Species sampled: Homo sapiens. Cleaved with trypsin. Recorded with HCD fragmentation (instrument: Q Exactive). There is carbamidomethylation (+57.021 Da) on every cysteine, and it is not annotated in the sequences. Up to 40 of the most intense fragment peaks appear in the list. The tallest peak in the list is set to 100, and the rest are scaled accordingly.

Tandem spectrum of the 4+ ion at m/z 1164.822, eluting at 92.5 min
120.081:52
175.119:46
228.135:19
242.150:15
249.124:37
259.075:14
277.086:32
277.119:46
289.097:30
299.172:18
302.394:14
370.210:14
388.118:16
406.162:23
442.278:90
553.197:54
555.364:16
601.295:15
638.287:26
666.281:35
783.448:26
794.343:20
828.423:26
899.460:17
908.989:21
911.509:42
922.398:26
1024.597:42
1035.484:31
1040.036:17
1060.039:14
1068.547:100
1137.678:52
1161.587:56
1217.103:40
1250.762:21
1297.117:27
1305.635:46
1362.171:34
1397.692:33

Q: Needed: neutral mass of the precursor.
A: The m/z less the proton mass (1.00728), all multiplied by 4, is 4655.259 Da.

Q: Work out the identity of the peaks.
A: [(120.081, "F immonium"), (175.119, "y1"), (228.135, "internal-NL"), (242.150, "internal-IQ"), (249.124, "a2"), (259.075, "internal-EM(ox)-H2O"), (277.086, "internal-EM(ox)"), (277.119, "b2"), (289.097, "internal-CQ"), (299.172, "internal-ANL"), (370.210, "internal-IQQ"), (406.162, "b3"), (442.278, "y4"), (553.197, "b4"), (555.364, "y5"), (638.287, "a5"), (666.281, "b5"), (783.448, "y7"), (794.343, "b6"), (908.989, "y16++"), (911.509, "y8"), (922.398, "b7"), (1024.597, "y9"), (1035.484, "b8"), (1040.036, "y18++"), (1060.039, "y19-NH3++"), (1068.547, "y19++"), (1137.678, "y10"), (1161.587, "y20++"), (1217.103, "y21-NH3++"), (1250.762, "y11"), (1297.117, "y22-NH3++"), (1305.635, "y22++"), (1362.171, "y23++"), (1397.692, "y24++")]

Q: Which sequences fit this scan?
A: FEEM(ox)IQQIK(gg)ETGANLAICQWGFDDEANHLLLQNNLPAVR
Confidence: firm
Alternatives: nothing close

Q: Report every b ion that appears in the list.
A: b2, b3, b4, b5, b6, b7 and b8.

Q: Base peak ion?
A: The peak at m/z 1068.547 is assigned to y19++, which represents the last 19 residues (GFDDEANHLLLQNNLPAVR), charge 2+.

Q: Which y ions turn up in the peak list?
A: y1, y4, y5, y7, y8, y9, y10, y11, y16, y18, y19, y20, y22, y23 and y24.